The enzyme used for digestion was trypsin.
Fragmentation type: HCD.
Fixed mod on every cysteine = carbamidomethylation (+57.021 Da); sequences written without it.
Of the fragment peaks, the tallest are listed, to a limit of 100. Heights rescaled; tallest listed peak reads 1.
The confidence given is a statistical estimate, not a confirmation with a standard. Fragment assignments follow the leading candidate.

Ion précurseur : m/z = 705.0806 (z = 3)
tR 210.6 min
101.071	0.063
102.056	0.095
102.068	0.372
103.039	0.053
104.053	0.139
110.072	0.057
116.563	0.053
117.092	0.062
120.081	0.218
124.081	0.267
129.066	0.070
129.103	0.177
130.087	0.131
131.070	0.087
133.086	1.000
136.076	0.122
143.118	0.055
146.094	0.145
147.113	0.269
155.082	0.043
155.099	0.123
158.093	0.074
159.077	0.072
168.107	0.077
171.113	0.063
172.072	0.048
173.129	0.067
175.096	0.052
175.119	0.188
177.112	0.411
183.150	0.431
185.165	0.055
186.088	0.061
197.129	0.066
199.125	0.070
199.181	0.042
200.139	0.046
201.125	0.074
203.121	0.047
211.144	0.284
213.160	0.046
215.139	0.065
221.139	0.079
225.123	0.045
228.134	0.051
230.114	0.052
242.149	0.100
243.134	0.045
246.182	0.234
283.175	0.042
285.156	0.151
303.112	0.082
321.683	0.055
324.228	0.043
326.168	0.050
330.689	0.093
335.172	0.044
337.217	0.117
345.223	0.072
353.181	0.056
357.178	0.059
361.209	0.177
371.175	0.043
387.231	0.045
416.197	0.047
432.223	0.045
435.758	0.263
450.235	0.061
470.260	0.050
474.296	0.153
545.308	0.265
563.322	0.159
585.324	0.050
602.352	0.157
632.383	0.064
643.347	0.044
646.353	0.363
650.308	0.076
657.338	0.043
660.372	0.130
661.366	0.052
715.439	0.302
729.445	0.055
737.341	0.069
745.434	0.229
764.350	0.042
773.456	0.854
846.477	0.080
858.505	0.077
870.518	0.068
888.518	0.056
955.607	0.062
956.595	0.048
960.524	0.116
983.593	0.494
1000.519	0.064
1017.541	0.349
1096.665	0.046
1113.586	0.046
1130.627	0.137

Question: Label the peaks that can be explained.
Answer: 101.071 [Q immonium]; 104.053 [M immonium]; 129.103 [y1-H2O]; 130.087 [y1-NH3]; 147.113 [y1]; 183.150 [a2]; 211.144 [b2]; 246.182 [y2]; 285.156 [IGN internal]; 303.112 [GNM internal]; 324.228 [LPI internal]; 353.181 [PGPT internal]; 357.178 [QID internal]; 361.209 [y3]; 416.197 [IGNM internal]; 450.235 [PPGPT internal]; 470.260 [LQID internal]; 474.296 [y4]; 545.308 [b6-H2O]; 563.322 [b6]; 585.324 [y5-NH3]; 602.352 [y5]; 660.372 [b7]; 715.439 [y6]; 773.456 [b8]; 846.477 [y7]; 870.518 [b9]; 960.524 [y8]; 983.593 [b10]; 1000.519 [y9-NH3]; 1017.541 [y9]; 1130.627 [y10]

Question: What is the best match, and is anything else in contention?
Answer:
* LPPGPTPLPIIGNMLQIDVK: fairly high

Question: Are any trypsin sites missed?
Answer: None were missed.